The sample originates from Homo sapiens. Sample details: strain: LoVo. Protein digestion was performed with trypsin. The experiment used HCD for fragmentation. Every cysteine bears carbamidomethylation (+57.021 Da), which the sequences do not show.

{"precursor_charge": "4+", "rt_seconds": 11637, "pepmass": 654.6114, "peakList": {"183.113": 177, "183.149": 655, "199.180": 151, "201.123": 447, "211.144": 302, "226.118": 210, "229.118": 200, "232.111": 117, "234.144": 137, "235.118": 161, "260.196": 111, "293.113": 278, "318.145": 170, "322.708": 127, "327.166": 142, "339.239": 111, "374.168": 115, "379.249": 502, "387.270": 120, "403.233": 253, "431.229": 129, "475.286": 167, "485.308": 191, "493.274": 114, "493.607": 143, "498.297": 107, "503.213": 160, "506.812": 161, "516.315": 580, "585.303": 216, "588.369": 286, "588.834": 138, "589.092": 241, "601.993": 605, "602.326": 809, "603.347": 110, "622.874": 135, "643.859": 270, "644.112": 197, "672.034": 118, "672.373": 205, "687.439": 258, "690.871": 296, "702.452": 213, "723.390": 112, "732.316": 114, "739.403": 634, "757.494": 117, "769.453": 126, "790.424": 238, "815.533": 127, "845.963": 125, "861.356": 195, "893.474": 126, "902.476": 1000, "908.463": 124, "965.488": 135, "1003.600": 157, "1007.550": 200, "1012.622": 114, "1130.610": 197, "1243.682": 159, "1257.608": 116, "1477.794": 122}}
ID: [Carbamyl]-YGPLKPLPQTPHLEEDLKEVLR, fairly high
Elemental formula: C119H191N31O35
Mass error: +1.8 ppm
Explained intensity: 61%
Bond coverage: 11 of 21
Neutral mass: 2614.416 Da
Fragment ions: y15++ = 902.476; b5+ = 602.326; PL-CO internal = 183.149; y12++ = 739.403; y15+++ = 601.993; y4+ = 516.315; y6++ = 379.249; DL-CO internal = 201.123; PL internal = 211.144; y11++ = 690.871; b5-NH3+ = 585.303; PQ internal = 226.118; y17+++ iso1 = 672.373; DL internal = 229.118; y17++ = 1007.550; y9+ = 1130.610; PH internal = 235.118; y10+ = 1243.682; y12+++ iso1 = 493.607; PQT internal = 327.166; y20++++ = 588.834; y5++ = 322.708; y15-H2O++ = 893.474; y12+ = 1477.794; y3+ = 387.270; y17+++ = 672.034; y6+ = 757.494; y12+++ = 493.274; PLK internal = 339.239; y4-H2O+ = 498.297